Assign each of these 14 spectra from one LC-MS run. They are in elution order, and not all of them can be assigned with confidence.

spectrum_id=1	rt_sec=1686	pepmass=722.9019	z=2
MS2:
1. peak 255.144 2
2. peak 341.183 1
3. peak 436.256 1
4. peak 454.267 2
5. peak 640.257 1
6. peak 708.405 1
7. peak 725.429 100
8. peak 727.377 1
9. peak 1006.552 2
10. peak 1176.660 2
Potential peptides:
1. KQDLSGTISPSLAK	toss-up
Fragment matches: none made

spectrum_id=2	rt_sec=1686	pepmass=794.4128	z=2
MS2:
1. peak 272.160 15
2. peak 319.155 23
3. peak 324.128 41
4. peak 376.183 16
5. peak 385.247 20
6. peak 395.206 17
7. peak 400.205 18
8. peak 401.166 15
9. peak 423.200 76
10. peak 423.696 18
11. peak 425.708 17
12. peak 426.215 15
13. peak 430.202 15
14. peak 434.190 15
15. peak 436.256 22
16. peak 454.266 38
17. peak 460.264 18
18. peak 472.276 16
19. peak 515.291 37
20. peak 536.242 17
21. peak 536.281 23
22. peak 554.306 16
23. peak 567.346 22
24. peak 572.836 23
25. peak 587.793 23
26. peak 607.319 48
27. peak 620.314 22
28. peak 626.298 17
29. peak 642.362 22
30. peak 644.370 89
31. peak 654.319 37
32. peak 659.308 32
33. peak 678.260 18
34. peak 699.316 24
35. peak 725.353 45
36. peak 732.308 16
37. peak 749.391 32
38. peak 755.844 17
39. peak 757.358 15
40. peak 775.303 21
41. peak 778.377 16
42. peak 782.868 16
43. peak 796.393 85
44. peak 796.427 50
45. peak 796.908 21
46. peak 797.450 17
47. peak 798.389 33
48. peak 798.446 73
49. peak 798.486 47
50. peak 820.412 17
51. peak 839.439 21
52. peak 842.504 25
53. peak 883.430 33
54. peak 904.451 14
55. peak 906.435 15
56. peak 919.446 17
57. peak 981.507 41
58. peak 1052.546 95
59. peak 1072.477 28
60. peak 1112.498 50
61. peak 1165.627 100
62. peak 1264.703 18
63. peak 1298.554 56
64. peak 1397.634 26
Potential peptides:
1. GEHVLAAAGEVHLER	very likely
Fragment matches: 554.31 y4, 839.44 y7 +GEV, 981.51 y9 +AA, 1052.55 y10 +A, 1165.63 y11 +L, 1264.70 y12 +V, 324.13 b3 +GEH, 423.20 b4 +V, 536.28 b5 +L, 607.32 b6 +A, 749.39 b8 +AA

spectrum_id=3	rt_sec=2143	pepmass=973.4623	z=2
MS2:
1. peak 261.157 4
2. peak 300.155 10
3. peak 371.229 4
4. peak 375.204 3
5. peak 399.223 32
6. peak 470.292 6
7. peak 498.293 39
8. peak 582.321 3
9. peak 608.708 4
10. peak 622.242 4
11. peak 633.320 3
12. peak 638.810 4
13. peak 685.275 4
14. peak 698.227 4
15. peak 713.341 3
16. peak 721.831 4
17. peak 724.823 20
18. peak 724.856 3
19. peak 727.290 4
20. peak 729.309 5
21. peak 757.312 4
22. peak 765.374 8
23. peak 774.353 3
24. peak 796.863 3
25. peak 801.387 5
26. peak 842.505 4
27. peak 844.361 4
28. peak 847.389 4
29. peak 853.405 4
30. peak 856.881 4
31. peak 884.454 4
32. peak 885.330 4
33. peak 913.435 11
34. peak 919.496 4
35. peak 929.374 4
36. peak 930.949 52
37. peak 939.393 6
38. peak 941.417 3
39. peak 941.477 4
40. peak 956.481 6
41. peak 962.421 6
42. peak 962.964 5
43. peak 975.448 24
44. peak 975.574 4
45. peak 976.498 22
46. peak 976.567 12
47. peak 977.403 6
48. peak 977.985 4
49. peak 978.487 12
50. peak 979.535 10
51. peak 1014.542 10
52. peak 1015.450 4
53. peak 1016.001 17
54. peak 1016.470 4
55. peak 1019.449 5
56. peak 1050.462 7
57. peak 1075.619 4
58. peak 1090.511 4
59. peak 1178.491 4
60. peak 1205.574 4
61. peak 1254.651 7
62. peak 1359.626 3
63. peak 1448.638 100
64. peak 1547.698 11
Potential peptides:
1. AEVVVPATESDGDDSVVEK	toss-up
Fragment matches: 1050.46 y10, 1448.64 y14, 724.82 y14(2+), 1547.70 y15 +V, 774.35 y15(2+), 300.16 b3 +AEV, 399.22 b4 +V, 498.29 b5 +V, 371.23 a4

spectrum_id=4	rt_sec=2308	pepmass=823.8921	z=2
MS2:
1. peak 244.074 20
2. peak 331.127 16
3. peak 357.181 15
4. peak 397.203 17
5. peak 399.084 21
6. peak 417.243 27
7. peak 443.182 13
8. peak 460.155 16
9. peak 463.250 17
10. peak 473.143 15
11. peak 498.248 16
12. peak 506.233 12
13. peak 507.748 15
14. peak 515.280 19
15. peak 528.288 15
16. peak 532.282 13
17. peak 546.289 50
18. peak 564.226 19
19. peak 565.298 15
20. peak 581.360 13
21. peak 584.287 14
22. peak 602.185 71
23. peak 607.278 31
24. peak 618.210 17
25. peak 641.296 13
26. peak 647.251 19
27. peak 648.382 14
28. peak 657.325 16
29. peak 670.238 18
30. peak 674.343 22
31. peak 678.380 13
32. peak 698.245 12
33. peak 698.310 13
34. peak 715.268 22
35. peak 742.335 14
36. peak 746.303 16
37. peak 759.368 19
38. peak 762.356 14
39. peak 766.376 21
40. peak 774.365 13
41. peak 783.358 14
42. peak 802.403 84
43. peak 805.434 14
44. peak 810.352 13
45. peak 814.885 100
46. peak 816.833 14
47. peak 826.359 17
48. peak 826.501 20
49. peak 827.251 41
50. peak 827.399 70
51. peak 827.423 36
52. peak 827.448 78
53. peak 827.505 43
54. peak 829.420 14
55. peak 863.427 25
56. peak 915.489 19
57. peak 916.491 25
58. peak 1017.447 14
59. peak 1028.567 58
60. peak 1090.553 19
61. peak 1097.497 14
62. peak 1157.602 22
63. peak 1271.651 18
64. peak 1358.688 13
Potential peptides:
1. QC(cam)SNELLQQELER	near certain
Fragment matches: 417.24 y3 +LER, 546.29 y4 +E, 674.34 y5 +Q, 802.40 y6 +Q, 915.49 y7 +L, 1028.57 y8 +L, 1157.60 y9 +E, 1271.65 y10 +N, 1358.69 y11 +S, 657.33 y5-NH3, 473.14 b4-NH3, 602.19 b5-NH3, 715.27 b6-NH3, 814.89 precursor-H2O(2+)

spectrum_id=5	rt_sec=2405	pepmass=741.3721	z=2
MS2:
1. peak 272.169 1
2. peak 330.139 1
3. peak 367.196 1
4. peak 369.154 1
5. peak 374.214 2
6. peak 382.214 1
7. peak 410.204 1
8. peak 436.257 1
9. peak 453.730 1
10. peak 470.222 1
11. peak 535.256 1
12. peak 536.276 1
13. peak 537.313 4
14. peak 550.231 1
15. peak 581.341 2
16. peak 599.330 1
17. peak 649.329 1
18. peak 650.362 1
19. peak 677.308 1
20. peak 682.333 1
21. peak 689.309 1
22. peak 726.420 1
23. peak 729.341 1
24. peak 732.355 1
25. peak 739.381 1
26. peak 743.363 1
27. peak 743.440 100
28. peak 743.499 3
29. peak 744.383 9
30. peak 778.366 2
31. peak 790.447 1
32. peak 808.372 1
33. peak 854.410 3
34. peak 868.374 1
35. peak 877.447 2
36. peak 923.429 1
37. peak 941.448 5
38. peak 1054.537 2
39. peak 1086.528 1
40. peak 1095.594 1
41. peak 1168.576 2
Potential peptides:
1. ELAGGLSGM(ox)YIGAAR	very likely
Fragment matches: 374.21 y4, 650.36 y6 +YI, 854.41 y8 +GM(ox), 941.45 y9 +S, 1054.54 y10 +L, 1168.58 y12 +GG, 877.45 y9-CH4SO, 410.20 b5-H2O

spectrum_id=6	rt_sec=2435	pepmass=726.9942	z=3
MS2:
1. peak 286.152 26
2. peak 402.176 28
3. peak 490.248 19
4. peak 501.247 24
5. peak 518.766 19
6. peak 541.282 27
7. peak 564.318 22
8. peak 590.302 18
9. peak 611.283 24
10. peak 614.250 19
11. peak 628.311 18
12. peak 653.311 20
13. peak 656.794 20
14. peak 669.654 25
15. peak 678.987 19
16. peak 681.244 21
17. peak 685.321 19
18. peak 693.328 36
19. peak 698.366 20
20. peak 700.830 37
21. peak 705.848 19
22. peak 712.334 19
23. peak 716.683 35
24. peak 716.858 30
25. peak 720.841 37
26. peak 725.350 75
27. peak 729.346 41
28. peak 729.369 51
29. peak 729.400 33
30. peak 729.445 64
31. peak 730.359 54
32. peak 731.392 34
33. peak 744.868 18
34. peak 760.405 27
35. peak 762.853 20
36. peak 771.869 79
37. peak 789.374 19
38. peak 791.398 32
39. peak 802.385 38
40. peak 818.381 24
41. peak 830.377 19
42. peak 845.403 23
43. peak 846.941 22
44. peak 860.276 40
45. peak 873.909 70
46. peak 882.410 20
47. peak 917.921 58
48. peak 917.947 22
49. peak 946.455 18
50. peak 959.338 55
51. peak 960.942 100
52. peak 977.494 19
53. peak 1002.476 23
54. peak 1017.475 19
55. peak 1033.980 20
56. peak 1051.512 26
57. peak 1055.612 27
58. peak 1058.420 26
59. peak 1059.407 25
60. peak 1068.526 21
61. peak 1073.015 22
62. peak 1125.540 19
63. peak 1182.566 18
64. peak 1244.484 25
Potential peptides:
1. EESSGFDQESHVSGLAAC(cam)LR	very likely
Fragment matches: 590.30 y5, 760.41 y7 +GL, 771.87 y14(2+), 845.40 y15(2+) +F, 873.91 y16(2+) +G, 960.94 y18(2+) +SS, 705.85 y13-NH3(2+), 762.85 y14-H2O(2+)

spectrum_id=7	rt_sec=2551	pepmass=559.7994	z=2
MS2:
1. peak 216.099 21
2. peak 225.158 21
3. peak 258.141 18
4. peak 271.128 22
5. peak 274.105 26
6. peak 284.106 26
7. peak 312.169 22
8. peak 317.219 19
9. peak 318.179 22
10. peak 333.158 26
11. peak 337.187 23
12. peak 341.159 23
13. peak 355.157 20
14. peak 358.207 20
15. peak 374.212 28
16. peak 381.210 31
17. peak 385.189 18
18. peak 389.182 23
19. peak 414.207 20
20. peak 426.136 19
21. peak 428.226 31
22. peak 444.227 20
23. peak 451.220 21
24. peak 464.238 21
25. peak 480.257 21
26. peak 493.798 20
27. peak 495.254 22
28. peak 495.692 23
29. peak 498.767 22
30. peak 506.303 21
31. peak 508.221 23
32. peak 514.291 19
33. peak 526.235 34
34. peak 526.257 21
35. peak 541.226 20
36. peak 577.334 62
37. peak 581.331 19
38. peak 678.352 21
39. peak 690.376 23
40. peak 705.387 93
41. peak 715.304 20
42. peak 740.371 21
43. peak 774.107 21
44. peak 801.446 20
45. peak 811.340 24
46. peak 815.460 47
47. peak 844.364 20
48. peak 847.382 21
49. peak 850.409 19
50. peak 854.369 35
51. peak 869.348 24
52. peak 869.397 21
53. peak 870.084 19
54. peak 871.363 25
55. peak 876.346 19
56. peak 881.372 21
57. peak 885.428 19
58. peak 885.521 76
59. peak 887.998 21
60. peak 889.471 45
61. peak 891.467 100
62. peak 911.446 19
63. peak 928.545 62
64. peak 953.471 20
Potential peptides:
1. NLWQLTTSR	near certain
Fragment matches: 464.24 y4, 577.33 y5 +L, 705.39 y6 +Q, 891.47 y7 +W, 414.21 b3 +NLW

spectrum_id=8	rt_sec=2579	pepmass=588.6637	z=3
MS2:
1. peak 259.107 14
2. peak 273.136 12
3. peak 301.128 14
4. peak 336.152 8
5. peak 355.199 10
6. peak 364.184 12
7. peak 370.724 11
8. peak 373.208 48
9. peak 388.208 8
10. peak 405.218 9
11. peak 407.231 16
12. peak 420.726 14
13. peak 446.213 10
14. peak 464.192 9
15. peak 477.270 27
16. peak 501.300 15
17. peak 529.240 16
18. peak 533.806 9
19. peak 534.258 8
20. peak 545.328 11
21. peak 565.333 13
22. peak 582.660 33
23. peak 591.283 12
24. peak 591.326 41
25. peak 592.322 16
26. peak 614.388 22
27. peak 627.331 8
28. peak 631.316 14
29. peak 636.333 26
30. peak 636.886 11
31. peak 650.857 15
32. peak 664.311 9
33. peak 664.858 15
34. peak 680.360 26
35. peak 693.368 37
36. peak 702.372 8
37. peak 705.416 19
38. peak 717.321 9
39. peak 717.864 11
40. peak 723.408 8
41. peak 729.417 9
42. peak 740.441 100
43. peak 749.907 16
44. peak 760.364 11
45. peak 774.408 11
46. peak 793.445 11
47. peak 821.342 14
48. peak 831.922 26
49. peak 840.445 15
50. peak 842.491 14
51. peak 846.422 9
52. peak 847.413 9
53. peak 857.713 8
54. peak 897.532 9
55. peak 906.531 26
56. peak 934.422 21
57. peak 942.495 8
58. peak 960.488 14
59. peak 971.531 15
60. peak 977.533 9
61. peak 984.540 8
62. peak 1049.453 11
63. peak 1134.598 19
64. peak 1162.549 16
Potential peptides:
1. EPQHRPILLDFGLTK	near certain
Fragment matches: 565.33 y5, 680.36 y6 +D, 793.45 y7 +L, 906.53 y8 +L, 636.89 y11(2+) +RPI, 705.42 y12(2+) +H, 971.53 b8, 702.37 b12(2+), 501.30 y9-H2O(2+), 364.18 b6-H2O(2+), 840.45 b7-H2O, 420.73 b7-H2O(2+), 477.27 b8-H2O(2+), 533.81 b9-H2O(2+), 591.33 b10-H2O(2+), 664.86 b11-H2O(2+), 693.37 b12-H2O(2+), 749.91 b13-H2O(2+), 582.66 precursor-H2O(3+), 729.42 internal-PQHRPI

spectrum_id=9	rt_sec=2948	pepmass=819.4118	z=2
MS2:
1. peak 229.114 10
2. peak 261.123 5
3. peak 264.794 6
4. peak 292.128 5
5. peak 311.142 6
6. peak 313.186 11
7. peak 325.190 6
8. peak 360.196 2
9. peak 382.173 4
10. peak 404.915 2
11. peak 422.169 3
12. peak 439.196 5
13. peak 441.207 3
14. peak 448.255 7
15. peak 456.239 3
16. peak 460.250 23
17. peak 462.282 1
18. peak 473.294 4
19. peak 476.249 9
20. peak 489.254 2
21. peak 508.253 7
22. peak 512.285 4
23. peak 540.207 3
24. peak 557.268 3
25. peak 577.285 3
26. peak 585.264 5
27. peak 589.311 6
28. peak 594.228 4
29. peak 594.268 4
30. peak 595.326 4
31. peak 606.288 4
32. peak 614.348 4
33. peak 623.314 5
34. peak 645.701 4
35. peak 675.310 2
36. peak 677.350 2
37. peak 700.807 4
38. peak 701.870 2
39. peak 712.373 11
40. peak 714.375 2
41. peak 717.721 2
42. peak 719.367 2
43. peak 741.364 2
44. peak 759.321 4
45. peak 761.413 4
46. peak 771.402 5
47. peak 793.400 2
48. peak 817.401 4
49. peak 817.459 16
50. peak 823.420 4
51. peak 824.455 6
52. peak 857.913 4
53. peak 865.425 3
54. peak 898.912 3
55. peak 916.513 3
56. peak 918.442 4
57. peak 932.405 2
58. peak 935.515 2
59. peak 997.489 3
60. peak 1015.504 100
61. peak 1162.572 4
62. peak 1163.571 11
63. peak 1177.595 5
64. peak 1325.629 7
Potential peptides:
1. ALQYFPTIEDPSTR	very likely
Fragment matches: 460.25 y4, 817.40 y7 +IED, 918.44 y8 +T, 1015.50 y9 +P, 508.25 y9(2+), 1162.57 y10 +F, 1325.63 y11 +Y, 313.19 b3 +ALQ, 476.25 b4 +Y, 623.31 b5 +F, 557.27 y5-H2O, 997.49 y9-H2O, 606.29 b5-NH3, 448.26 a4, 292.13 internal-QY, 439.20 internal-QYF

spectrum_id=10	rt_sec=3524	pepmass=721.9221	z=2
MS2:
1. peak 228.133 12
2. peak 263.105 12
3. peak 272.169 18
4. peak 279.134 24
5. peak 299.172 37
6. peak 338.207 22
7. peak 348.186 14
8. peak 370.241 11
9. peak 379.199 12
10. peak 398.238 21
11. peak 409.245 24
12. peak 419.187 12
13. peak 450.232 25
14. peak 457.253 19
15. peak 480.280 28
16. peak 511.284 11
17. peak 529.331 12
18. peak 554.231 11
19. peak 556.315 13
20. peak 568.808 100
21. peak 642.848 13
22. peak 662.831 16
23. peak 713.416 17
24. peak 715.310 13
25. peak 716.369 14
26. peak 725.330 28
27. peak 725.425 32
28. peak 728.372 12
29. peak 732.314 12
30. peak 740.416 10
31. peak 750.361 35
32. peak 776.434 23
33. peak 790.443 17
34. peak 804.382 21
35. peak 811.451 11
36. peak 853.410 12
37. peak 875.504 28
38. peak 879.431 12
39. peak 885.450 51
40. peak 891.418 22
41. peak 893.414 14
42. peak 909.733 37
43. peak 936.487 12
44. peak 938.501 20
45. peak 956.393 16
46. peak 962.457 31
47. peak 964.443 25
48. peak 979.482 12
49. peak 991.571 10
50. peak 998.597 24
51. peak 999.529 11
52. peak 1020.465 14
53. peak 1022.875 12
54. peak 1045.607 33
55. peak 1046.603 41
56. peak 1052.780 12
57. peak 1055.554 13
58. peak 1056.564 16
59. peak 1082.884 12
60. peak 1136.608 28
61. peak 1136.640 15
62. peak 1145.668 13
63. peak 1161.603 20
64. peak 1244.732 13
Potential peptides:
1. AQVVGLVNLVATMK	very likely
Fragment matches: 379.20 y3 +TMK, 450.23 y4 +A, 776.43 y7 +NLV, 875.50 y8 +V, 1045.61 y10 +GL, 299.17 b3 +AQV, 398.24 b4 +V, 370.24 a4, 713.42 precursor-NH3(2+), 1046.60 y10 M+1

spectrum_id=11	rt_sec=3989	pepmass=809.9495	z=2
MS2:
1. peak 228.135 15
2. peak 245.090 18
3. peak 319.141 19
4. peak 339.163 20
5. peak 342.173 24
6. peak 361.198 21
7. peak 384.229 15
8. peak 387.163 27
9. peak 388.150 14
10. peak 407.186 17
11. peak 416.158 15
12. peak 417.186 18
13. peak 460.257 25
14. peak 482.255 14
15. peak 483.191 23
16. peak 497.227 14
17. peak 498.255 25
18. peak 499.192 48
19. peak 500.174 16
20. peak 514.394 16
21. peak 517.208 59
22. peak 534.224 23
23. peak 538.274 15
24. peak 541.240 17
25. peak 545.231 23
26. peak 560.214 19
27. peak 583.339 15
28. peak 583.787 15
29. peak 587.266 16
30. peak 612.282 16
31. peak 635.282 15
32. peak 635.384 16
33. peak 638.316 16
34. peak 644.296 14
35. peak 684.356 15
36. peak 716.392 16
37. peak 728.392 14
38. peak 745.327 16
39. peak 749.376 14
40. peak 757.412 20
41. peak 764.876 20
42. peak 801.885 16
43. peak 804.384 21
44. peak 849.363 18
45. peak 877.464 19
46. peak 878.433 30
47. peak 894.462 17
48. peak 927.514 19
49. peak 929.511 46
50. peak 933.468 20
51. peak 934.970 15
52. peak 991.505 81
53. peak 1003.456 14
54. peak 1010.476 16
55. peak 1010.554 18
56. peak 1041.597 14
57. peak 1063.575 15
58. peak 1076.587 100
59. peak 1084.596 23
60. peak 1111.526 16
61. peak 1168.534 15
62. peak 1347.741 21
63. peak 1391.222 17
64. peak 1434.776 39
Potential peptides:
1. IASGTIFNEIIVWR	very likely
Fragment matches: 361.20 y2 +WR, 929.51 y7, 1076.59 y8 +F, 1347.74 y11 +GTI, 1434.78 y12 +S, 933.47 b9

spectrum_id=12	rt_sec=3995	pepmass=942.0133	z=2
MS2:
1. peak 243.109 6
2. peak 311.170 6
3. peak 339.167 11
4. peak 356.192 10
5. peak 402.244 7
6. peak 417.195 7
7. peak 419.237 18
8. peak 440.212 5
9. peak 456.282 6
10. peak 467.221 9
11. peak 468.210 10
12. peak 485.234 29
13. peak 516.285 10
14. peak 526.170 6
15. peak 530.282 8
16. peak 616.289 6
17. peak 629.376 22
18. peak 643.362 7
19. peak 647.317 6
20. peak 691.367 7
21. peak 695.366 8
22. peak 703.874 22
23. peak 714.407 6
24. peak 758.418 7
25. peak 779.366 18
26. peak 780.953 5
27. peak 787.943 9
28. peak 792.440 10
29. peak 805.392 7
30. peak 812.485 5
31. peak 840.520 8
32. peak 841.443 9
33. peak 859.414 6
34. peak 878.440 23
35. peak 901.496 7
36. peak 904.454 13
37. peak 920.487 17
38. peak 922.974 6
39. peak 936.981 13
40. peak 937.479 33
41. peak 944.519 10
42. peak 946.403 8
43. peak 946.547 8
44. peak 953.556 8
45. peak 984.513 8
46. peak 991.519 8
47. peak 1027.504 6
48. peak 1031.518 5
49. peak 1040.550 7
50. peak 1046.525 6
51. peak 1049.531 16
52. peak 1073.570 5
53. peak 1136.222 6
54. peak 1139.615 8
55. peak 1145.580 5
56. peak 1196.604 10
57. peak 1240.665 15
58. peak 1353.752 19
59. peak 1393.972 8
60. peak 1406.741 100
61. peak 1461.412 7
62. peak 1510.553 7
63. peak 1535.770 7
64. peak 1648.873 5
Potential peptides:
1. LSTDILTGENPLPIPFR	very likely
Fragment matches: 419.24 y3 +PFR, 629.38 y5 +PI, 953.56 y8 +NPL, 1139.62 y10 +GE, 1240.67 y11 +T, 1353.75 y12 +L, 417.20 b4, 530.28 b5 +I, 643.36 b6 +L, 1027.50 b10-NH3

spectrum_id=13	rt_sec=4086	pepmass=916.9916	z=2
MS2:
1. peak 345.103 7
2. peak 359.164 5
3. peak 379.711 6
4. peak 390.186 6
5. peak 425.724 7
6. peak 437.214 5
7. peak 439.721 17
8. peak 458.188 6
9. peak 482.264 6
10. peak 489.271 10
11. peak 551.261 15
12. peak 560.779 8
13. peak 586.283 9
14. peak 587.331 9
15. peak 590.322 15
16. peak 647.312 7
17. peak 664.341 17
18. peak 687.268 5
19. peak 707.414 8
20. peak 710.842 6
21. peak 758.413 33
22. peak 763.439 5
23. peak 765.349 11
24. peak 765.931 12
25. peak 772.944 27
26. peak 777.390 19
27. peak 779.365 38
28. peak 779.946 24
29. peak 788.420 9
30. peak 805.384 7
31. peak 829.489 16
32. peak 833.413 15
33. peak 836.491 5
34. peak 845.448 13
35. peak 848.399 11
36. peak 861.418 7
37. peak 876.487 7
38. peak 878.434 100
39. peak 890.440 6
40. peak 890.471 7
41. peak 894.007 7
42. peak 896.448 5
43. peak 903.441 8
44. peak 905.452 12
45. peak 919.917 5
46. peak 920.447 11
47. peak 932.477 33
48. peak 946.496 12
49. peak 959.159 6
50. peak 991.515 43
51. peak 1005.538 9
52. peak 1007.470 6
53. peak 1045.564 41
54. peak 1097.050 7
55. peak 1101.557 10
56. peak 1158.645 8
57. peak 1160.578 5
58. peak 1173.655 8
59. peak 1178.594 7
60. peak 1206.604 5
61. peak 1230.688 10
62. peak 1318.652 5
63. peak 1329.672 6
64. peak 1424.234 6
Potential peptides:
1. YPETIALVLWGTDNIK	very likely
Fragment matches: 489.27 y4, 590.32 y5 +T, 833.41 y7 +WG, 946.50 y8 +L, 1045.56 y9 +V, 1158.65 y10 +L, 788.42 b7, 586.28 b5-H2O

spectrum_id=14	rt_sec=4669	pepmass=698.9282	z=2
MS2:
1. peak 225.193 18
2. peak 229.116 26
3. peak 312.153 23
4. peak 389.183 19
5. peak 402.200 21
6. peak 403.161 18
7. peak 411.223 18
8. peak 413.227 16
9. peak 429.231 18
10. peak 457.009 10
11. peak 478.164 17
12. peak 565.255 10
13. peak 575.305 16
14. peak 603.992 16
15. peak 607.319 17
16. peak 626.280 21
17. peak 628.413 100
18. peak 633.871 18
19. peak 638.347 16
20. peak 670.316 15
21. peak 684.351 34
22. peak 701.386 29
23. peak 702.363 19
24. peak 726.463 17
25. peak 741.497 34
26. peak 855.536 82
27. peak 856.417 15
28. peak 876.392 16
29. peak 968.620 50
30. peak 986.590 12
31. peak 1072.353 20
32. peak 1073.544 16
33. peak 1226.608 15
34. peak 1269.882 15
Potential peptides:
1. LDTVLNIVLGALR	very likely
Fragment matches: 628.41 y6, 741.50 y7 +I, 855.54 y8 +N, 968.62 y9 +L, 229.12 b2 +LD, 429.23 b4 +TV, 633.87 y12-NH3(2+), 312.15 b3-H2O, 411.22 b4-H2O, 638.35 b6-H2O

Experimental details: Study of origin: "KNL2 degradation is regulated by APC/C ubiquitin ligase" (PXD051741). The biological source of the sample is Arabidopsis thaliana. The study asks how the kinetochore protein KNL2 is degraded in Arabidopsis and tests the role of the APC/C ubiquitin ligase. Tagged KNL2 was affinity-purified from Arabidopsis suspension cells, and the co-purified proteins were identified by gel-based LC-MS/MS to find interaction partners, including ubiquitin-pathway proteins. The sample: extract: IgG bead affinity purification, in-gel tryptic digest. The protein sample was treated with trypsin for digestion. Mass spectrometer used: maXis.